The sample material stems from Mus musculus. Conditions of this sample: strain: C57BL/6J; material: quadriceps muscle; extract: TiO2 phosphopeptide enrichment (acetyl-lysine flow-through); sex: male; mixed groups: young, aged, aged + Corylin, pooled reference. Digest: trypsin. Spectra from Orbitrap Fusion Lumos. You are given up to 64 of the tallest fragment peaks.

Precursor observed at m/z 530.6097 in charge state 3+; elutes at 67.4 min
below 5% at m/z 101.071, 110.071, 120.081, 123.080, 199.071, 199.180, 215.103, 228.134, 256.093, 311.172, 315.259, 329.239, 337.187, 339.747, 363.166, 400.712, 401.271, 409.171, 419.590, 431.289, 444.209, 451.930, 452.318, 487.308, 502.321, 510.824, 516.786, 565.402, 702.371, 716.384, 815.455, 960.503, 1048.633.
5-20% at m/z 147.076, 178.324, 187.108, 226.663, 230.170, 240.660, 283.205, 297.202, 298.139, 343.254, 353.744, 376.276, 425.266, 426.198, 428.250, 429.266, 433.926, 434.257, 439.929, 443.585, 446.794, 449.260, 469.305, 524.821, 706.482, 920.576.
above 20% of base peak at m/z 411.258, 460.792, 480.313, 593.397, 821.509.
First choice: [+229.1629]-LHIIDVQLS[+79.9663]DAG 99%
Elemental formula: C64[13C]4H114N16[15N]O24P | Error: +0.5 ppm | Matched intensity: 63% | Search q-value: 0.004 | From protein: Titin (Ttn, A2ASS6) | Location: 12964-12975 | Precursor neutral mass: 1588.807 Da
Identified fragments: 101.071 is Q immonium; 110.071 is H immonium; 147.076 is y2; 187.108 is int(DV-CO); 215.103 is int(DV); 228.134 is int(VQ); 230.170 is whole tag; 240.660 is b2++; 297.202 is b3++; 315.259 is a1; 343.254 is b1; 353.744 is b4++; 411.258 is b5++; 444.209 is y5-H3PO4; 452.318 is a2; 460.792 is b6++; 480.313 is b2; 524.821 is b7++; 565.402 is a3; 593.397 is b3; 706.482 is b4; 821.509 is b5; 920.576 is b6; 1048.633 is b7